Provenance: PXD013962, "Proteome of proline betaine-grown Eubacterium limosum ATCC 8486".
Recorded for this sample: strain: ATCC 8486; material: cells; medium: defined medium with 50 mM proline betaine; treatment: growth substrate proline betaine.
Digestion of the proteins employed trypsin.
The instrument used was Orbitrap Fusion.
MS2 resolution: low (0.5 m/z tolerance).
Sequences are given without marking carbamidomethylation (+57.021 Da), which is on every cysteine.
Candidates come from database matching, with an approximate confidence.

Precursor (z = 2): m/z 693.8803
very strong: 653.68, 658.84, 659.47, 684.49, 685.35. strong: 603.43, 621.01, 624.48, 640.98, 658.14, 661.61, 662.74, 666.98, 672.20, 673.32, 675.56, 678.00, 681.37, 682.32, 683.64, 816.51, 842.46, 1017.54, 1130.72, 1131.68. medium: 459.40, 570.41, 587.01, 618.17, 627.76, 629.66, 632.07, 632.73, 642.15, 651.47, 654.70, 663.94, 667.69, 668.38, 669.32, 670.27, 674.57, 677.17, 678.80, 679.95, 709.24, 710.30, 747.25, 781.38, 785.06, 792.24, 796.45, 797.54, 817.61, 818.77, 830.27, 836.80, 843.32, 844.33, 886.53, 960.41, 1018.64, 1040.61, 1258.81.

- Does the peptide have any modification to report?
  No modification to report.

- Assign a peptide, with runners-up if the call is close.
  KQLGYLYQAFR
Conf.: 99%

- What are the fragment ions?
  y5: 684.49
y6: 797.54
y7: 960.41
y8: 1017.54
y9: 1130.72
y10: 1258.81
y8 iso1: 1018.64
y9 iso1: 1131.68

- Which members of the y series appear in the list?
  y5, y6, y7, y8, y9 and y10.

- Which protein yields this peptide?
  Rqc2 homolog RqcH (rqcH, A0ABT5UPH6), residues 240 to 250.